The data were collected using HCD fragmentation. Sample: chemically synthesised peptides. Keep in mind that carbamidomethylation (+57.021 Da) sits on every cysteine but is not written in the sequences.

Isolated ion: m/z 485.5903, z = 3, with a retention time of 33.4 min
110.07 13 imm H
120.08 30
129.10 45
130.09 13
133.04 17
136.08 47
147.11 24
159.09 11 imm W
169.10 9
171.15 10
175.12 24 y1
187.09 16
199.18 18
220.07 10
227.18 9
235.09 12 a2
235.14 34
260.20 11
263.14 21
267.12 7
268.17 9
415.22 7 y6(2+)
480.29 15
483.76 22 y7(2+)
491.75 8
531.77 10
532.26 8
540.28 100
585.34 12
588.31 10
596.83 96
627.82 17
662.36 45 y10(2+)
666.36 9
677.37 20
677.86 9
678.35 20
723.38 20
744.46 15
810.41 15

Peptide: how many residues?
The peptide has 11 residues.

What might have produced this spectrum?
1. MMLLHWRPSQR: 0.98

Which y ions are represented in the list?
y1, y6, y7 and y10.

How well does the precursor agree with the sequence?
The calculated m/z is 485.5884, so the error is +3.8 ppm.

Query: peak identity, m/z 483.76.
Ion y7(2+) is the peak at m/z 483.76: the last 7 residues (HWRPSQR), charge 2+.